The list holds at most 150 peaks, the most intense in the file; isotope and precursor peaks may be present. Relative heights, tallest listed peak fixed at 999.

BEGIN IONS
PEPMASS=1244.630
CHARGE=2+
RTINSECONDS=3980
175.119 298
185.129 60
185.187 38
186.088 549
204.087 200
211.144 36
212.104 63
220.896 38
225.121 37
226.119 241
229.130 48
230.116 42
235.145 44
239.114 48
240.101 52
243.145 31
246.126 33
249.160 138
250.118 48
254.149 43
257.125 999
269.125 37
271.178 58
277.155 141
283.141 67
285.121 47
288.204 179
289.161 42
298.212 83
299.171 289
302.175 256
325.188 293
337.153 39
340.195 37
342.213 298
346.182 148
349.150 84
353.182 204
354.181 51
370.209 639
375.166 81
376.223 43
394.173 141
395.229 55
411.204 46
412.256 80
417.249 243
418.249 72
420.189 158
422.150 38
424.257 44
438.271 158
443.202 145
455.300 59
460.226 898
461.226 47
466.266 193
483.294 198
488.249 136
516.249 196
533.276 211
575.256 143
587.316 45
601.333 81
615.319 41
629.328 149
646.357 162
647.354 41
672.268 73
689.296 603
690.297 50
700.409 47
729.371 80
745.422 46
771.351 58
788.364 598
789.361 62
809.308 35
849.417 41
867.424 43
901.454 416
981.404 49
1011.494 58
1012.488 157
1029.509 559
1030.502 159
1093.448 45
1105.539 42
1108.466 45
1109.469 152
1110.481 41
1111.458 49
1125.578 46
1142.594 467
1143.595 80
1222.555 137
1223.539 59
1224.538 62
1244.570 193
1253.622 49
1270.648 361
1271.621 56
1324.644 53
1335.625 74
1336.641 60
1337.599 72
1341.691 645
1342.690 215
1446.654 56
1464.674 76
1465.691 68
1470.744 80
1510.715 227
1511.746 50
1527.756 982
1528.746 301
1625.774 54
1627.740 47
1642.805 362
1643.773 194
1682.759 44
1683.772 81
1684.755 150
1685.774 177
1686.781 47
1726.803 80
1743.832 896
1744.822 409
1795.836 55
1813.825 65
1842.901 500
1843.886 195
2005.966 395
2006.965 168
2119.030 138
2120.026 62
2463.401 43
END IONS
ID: ANAILYVTDGEAQIQIVNDNGNR
Chance of being right: 0.99
Formula: C105H170N32O38 | Peptide ends: one end was not made by the enzyme
Marked peaks: y1 175.119, AI internal 185.129, b2 186.088, a3 229.130, b3-H2O 239.114, b3-NH3 240.101, LY-CO internal 249.160, b3 257.125, LY internal 277.155, y2 289.161, AIL internal 298.212, NAI internal 299.171, a4 342.213, y3 346.182, b4-NH3 353.182, b4 370.209, LYV internal 376.223, NAIL internal 412.256, y4-NH3 443.202, a5 455.300, y4 460.226, y4 isotope 461.226, b5-NH3 466.266, b5 483.294, y5 575.256, b6-NH3 629.328, b6 646.357, b6 isotope 647.354, y6-NH3 672.268, y6 689.296, y6 isotope 690.297, b7 745.422, y7-NH3 771.351, y7 788.364, y7 isotope 789.361, y8 901.454, y9-H2O 1011.494, y9-NH3 1012.488, y9 1029.509, y10-NH3 1125.578, y10 1142.594, y10 isotope 1143.595, y11-NH3 1253.622, y11 1270.648, y12 1341.691, y12 isotope 1342.690, y13 1470.744, y14-NH3 1510.715, y14 1527.756, y15-NH3 1625.774, y15 1642.805, y16-NH3 1726.803, y16 1743.832, y16 isotope 1744.822, y17 1842.901, y18 2005.966, y18 isotope 2006.965, y19 2119.030, y19 isotope 2120.026

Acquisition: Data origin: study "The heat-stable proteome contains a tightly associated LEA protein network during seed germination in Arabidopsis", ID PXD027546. This one is from Arabidopsis thaliana. Conditions of this sample: strain: Col-0; genotype: wild type; extract: heat-stable protein fraction. The proteins were cleaved with trypsin. Acquisition details: instrument Q Exactive HF, fragmentation HCD.